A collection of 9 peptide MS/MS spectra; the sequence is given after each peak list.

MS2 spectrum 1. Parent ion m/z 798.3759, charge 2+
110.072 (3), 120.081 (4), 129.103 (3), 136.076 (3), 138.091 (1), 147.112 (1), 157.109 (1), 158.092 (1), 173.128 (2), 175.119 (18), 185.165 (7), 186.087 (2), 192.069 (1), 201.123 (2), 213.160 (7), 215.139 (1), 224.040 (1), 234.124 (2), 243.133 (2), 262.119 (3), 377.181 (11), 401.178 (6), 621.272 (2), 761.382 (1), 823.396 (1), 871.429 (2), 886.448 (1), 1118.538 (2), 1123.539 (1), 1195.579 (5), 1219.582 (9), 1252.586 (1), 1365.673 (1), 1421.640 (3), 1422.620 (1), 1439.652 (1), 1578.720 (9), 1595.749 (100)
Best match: REDMLQLFADSDR
Posterior probability: 0.99
Next best: none
Molecular formula: C66H106N20O24S | From protein: Zinc-specific metallo-regulatory protein (zur, P54479) | Residues: 21-33 | Order not shown by the fragments: E2-D3, M4-Q6, F8-D10, S11-D12
Assignments:
y1 175.119
y3 377.181
y7 823.396
y10 1195.579
y12 1439.652
b3 401.178
b7 886.448
b10 1219.582
b12 1421.640
y1-H2O 157.109
y1-NH3 158.092
y12-NH3 1422.620
p 1595.749
imm F 120.081

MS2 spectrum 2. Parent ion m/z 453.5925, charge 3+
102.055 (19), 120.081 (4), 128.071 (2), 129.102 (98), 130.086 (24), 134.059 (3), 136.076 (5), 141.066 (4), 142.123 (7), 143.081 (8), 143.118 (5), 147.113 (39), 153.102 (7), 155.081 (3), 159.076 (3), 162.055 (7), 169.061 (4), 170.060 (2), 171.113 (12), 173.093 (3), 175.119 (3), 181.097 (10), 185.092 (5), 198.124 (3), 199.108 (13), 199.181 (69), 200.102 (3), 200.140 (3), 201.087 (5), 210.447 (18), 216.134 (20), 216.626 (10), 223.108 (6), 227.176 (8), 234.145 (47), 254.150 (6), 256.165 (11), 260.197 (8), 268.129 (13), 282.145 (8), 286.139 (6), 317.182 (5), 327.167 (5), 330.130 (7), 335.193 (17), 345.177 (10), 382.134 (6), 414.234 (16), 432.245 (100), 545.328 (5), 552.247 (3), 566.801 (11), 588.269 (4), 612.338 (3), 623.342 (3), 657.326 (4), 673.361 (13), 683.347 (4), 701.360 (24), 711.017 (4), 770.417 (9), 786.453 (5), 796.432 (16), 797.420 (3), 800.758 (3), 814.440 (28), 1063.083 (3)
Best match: LIDRNTTIPTSK
Posterior probability: 0.99
Next best: none
Molecular formula: C58H103N17O20 | From protein: Chaperone protein DnaK (dnaK, P17820) | Residues: 381-392 | Order not shown by the fragments: D3-T7
Assignments:
y1 147.113
y2 234.145
y3 335.193
y4 432.245
y4++ 216.626
y5 545.328
y10++ 566.801
y11++ 623.342
b2 227.176
b7 814.440
y1-H2O 129.102
y1-NH3 130.086
y2-H2O 216.134
y3-H2O 317.182
y4-H2O 414.234
b7-H2O 796.432
b7-NH3 797.420
a2 199.181
PT-CO internal 171.113
PT-H2O internal 181.097
PT internal 199.108
PTS-H2O internal 268.129
PTS internal 286.139

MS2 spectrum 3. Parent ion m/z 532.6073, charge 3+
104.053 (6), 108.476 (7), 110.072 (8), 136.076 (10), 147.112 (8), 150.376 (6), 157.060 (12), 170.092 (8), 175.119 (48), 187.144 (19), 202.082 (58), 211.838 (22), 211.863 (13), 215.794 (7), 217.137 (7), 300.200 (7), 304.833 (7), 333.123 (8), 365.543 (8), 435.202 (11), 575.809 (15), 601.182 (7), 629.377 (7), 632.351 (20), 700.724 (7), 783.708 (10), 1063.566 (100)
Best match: SNMITQGIDRAPHR
Posterior probability: 0.90
Next best: none
Molecular formula: C65H110N24O21S | From protein: Dihydroxy-acid dehydratase (ilvD, P51785) | Residues: 6-19 | Order not shown by the fragments: S1-N2, T5-H13
Assignments:
y1 175.119
y10++ 575.809
y11++ 632.351
b2 202.082
b3 333.123
imm M 104.053
imm H 110.072

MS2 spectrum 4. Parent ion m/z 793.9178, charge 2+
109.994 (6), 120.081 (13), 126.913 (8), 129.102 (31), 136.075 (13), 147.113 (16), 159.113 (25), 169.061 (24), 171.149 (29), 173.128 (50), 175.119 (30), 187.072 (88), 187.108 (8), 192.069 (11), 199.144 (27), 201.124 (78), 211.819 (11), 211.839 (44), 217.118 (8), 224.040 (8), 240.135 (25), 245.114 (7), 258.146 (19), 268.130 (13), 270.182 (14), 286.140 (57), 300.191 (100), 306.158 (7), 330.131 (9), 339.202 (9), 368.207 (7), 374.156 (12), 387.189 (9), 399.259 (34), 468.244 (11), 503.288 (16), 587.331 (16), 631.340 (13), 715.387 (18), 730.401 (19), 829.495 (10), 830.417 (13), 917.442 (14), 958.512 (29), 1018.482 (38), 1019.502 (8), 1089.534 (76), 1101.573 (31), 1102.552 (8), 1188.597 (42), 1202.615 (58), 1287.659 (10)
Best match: EGVLTEEVVQNIEK
Posterior probability: 0.99
Next best: none
Molecular formula: C68H115N17O26 | Order not shown by the fragments: E1-G2, T5-E6, E7-V8, N11-E13
Assignments:
y1 147.113
y4 503.288
y5 631.340
y6 730.401
y8 958.512
y10 1188.597
b2 187.072
b3 286.140
y1-H2O 129.102
b2-H2O 169.061
b3-H2O 268.130
a3 258.146
GVL internal 270.182

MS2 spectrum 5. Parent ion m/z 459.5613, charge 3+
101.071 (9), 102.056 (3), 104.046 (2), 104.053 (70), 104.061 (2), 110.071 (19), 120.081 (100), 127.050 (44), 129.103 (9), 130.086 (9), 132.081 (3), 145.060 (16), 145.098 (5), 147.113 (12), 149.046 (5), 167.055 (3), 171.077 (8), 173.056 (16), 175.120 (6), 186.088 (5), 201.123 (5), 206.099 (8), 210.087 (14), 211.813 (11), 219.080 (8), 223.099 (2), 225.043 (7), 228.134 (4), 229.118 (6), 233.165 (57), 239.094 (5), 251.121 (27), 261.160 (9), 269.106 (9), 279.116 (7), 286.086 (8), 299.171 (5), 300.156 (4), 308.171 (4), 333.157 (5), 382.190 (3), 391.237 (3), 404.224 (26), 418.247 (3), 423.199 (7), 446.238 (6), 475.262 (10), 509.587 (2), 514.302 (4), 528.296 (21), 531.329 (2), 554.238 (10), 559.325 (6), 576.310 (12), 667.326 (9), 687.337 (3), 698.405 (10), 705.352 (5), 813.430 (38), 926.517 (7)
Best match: GDMFIDAVHMLK
Posterior probability: 0.99
Next best: none
Molecular formula: C61H97N15O17S2 | From protein: UDP-N-acetylmuramoylalanine--D-glutamate ligase (murD, Q03522) | Residues: 440-451 | Order not shown by the fragments: G1-D2, M3-F4, A7-V8, M10-L11
Assignments:
y1 147.113
y3 391.237
y4 528.296
y6 698.405
y7 813.430
y8 926.517
b2 173.056
y1-H2O 129.103
y1-NH3 130.086
b3-H2O 286.086
a2 145.060
ID-CO internal 201.123
ID internal 229.118
FI-CO internal 233.165
MF-CO internal 251.121
FI internal 261.160
HM internal 269.106
MF internal 279.116
IDA internal 300.156
AVH internal 308.171
HML internal 382.190
DAVH internal 423.199
imm M 104.053
imm H 110.071
imm F 120.081

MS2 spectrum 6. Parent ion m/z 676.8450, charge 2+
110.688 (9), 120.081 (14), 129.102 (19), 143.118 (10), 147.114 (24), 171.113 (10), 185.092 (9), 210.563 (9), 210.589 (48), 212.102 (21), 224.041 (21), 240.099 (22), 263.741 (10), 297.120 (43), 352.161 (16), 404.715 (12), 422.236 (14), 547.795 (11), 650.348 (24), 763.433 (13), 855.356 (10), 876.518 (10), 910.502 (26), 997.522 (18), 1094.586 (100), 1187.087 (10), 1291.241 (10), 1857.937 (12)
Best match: GSNPSFILDFQK
Posterior probability: 0.99
Next best: none
Molecular formula: C62H93N15O19 | From protein: Putative ATP-dependent DNA helicase YjcD (yjcD, O31626) | Residues: 385-396 | Order not shown by the fragments: G1-N3, L8-D9, F10-Q11
Assignments:
y1 147.114
y3 422.236
y5 650.348
y6 763.433
y7 910.502
y8 997.522
y9 1094.586
y9++ 547.795
y1-H2O 129.102
PS internal 185.092
NP internal 212.102
imm F 120.081

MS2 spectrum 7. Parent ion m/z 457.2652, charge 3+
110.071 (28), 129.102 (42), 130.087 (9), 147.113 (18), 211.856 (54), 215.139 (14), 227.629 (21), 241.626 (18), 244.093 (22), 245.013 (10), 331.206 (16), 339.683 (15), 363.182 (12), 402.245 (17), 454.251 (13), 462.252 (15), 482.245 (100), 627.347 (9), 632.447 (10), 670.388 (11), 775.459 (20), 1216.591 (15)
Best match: RTSHITIVVSEK
Posterior probability: 0.90
Next best: none
Molecular formula: C59H104N18O19 | From protein: Large ribosomal subunit protein uL22 (rplV, P42060) | Residues: 99-110 | Order not shown by the fragments: R1-H4, T6-V8, S10-E11
Assignments:
y1 147.113
y3 363.182
y4 462.252
y7 775.459
b4 482.245
b4++ 241.626
y1-H2O 129.102
y1-NH3 130.087
b6-H2O++ 339.683
a4 454.251
IT internal 215.139
imm H 110.071

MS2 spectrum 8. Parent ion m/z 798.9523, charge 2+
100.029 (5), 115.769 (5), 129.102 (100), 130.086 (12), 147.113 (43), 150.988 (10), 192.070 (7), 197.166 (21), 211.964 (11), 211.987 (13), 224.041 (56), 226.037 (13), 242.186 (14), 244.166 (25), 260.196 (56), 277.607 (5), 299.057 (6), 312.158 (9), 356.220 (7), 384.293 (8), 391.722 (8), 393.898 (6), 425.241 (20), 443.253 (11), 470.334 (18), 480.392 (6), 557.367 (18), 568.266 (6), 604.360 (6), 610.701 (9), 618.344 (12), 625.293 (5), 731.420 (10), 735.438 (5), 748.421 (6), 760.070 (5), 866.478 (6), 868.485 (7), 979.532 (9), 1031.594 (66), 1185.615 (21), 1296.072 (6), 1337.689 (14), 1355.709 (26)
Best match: KLGLSTEHIGTAELK
Posterior probability: 0.99
Next best: none
Molecular formula: C70H121N19O23 | From protein: Uncharacterized protein YdcI (ydcI, O31489) | Residues: 577-591 | Order not shown by the fragments: K1-L2, G3-L4, S5-E7, G10-E13
Assignments:
y1 147.113
y2 260.196
y6 618.344
y7 731.420
y8 868.485
y11 1185.615
y13 1355.709
b2 242.186
b8 866.478
b13 1337.689
y1-H2O 129.102
y1-NH3 130.086
y4-NH3 443.253
y9-H2O 979.532

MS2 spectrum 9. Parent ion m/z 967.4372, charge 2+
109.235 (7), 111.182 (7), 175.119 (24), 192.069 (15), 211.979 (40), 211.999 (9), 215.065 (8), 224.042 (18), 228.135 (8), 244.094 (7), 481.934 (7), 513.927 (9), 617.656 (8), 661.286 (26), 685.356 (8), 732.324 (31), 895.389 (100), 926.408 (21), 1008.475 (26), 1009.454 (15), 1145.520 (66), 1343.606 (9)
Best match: SNQDSGSIHIYAGGENER
Posterior probability: 0.90
Next best: none
Molecular formula: C78H120N26O32 | From protein: Probable ATP-dependent helicase YpvA (ypvA, P50831) | Residues: 608-625 | Order not shown by the fragments: S1-I8, G13-E17
Assignments:
y1 175.119
y6 661.286
y7 732.324
y8 895.389
y9 1008.475
y10 1145.520
b9 926.408
QD internal 244.094

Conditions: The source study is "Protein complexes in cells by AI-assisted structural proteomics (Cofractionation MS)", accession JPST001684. The sample was obtained from Bacillus subtilis subsp. subtilis str. 168. The protein sample was treated with trypsin for digestion. The peptides were measured on Q Exactive.